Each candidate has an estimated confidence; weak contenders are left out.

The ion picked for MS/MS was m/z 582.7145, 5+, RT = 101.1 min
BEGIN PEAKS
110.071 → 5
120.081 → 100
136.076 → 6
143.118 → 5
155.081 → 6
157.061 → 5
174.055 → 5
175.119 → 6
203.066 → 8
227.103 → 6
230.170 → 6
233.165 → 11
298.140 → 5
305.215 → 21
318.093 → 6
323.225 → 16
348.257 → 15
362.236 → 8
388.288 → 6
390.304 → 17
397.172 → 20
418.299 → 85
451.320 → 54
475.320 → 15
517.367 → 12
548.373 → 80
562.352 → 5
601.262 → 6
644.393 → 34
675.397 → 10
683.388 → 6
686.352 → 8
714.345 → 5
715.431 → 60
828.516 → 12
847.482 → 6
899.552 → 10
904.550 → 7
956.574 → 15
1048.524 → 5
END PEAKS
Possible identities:
#1 (tmtpro)-IPEALAGPPSDFGLFLSDDDPK(tmtpro) [90%]
PTMs: a TMTpro tag on the N-terminus and a TMTpro tag on K22
Molecular formula: C121[13C]14H207N25[15N]4O41
Monoisotopic mass: 2908.5355 Da
Share of listed intensity explained: 76%
Source protein: Talin 1 (Tln1, G3V852)
Species: Rattus norvegicus
Fragment ions:
120.081 → Imm-F
155.081 → int. GP
203.066 → int. SD
227.103 → int. PE
298.140 → int. PEA
305.215 → tag ion
318.093 → int. SDD
390.304 → a1
397.172 → int. PPSD
418.299 → b1
451.320 → y1
548.373 → y2
601.262 → int. PPSDFG
644.393 → b3
715.431 → b4
828.516 → b5
899.552 → b6
956.574 → b7

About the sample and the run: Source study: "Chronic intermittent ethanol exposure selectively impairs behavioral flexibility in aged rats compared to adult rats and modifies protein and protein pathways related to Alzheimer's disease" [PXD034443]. The biological material was derived from Rattus norvegicus. The sample: material: hippocampus; time: aged (70 weeks old at start); tmt mix: ethanol gavage and water gavage rats; fraction: 2. Protein digestion was performed with trypsin. The measurements were made on Q Exactive HF.